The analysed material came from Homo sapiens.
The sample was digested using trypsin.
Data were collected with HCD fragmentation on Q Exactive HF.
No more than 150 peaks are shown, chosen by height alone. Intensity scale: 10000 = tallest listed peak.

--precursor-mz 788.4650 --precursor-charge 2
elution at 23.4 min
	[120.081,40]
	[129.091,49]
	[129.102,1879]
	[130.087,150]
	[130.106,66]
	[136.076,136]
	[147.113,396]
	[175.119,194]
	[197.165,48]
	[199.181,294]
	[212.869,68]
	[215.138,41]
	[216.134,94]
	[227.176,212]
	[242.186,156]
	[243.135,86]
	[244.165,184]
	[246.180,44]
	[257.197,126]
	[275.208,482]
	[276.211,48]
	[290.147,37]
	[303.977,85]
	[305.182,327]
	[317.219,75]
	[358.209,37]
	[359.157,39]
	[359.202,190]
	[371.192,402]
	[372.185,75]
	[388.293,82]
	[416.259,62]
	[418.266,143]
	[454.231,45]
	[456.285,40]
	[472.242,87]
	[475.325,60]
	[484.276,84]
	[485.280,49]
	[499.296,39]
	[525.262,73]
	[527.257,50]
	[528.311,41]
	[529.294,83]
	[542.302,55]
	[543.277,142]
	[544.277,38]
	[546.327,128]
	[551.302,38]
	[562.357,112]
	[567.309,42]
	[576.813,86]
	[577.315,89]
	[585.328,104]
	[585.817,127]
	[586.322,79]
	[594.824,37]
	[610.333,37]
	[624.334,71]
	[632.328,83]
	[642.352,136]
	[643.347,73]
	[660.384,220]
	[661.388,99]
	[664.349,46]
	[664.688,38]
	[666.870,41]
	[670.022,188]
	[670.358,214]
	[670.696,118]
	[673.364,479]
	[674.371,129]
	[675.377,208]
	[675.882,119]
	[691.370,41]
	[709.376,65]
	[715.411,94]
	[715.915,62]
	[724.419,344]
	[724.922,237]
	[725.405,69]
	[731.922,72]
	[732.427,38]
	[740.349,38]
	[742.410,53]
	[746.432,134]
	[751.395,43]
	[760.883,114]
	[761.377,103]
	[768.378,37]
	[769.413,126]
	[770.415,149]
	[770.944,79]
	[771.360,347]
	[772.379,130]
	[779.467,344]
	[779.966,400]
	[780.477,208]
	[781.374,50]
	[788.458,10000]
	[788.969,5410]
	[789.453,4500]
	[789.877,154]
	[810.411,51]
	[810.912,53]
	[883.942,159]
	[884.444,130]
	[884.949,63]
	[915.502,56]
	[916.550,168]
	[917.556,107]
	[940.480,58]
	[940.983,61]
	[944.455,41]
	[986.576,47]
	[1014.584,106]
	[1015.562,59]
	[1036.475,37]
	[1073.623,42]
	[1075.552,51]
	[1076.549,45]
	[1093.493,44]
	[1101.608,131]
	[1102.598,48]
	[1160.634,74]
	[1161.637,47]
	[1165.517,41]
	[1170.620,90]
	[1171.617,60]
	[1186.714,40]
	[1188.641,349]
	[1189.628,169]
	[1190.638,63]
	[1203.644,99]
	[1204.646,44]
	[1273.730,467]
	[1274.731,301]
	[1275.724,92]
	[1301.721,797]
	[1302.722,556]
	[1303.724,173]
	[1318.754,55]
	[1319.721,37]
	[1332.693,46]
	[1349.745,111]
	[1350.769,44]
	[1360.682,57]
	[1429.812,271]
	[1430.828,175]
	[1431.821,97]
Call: LLYNRPGTVSSLKK (prob. 0.99)
PTMs: none
Elemental formula: C71H122N20O20
Precursor mass error: +0.6 ppm
Intensity explained: 26%
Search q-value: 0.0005
Measured neutral mass: 1574.915 Da
Residues the ladder does not order: Y3-R5, P6-T8
Fragment assignments:
* 147.11 = y1 +K
* 275.21 = y2 +K
* 388.29 = y3 +L
* 475.33 = y4 +S
* 562.36 = y5 +S
* 916.55 = y9
* 1349.75 = y12 +YNR
* 675.38 = y12^2
* 731.92 = y13^2 +L
* 227.18 = b2 +LL
* 660.38 = b5 +YNR
* 915.50 = b8 +PGT
* 1014.58 = b9 +V
* 1101.61 = b10 +S
* 551.30 = b10^2
* 1188.64 = b11 +S
* 594.82 = b11^2
* 1301.72 = b12 +L
* 1429.81 = b13 +K
* 715.41 = b13^2
* 129.10 = y1-H2O
* 130.09 = y1-NH3
* 257.20 = y2-H2O
* 528.31 = y10-NH3^2
* 666.87 = y12-NH3^2
* 542.30 = b10-H2O^2
* 1170.62 = b11-H2O
* 585.82 = b11-H2O^2
* 642.35 = b12-H2O^2
* 199.18 = a2
* 986.58 = a9
* 1273.73 = a12
* 779.47 = precursor-H2O^2
* 136.08 = imm. Y
* 130.11 = y1-H2O iso1
* 276.21 = y2 iso1
* 586.32 = b11-H2O^2 iso1
* 661.39 = b5 iso1
* 675.88 = y12^2 iso1
* 715.92 = b13^2 iso1
* 732.43 = y13^2 iso1
* 779.97 = precursor-H2O^2 iso1
* 917.56 = y9 iso1
* 1171.62 = b11-H2O iso1
* 1274.73 = a12 iso1
* 1275.72 = a12 iso2
* 1302.72 = b12 iso1
* 1303.72 = b12 iso2
* 1430.83 = b13 iso1
* 1431.82 = b13 iso2